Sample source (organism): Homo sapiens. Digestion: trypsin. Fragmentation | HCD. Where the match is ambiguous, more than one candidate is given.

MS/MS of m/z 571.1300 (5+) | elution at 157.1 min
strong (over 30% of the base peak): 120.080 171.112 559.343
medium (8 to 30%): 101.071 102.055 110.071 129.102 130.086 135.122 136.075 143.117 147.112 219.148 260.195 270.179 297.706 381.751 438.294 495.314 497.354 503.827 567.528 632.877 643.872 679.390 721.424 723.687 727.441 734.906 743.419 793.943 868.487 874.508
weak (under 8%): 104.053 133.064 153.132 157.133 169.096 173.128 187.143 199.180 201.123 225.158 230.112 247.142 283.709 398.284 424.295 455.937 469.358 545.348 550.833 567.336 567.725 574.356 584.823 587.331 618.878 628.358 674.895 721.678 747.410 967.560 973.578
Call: RLKVPPAINQFTQALDRQTATQLLK via the M+1 peak
Confidence: probable
Not ruled out: none
Elemental formula: C127H216N38O36
Share of listed intensity explained: 58%
Bonds covered: 15 of 24
Protein's organism: Homo sapiens
Fragment annotation: 101.071 imm. Q | 120.080 imm. F | 129.102 y1-H2O | 130.086 y1-NH3 | 147.112 y1 | 169.096 int PA | 187.143 y3++ | 230.112 int TQ | 260.195 y2 | 297.706 b5++ | 381.751 b7++ | 398.284 b3 | 438.294 b8++ | 455.937 b12+++ | 469.358 a4 | 495.314 b9++ | 497.354 b4 | 550.833 b10-NH3++ | 559.343 b10++ | 567.528 prec-NH3^5 | 567.725 prec-NH3^5 isotope | 587.331 y10++ | 632.877 b11++ | 643.872 y11++ | 679.390 y12++ | 734.906 y13-NH3++ | 743.419 y13++ | 793.943 y14++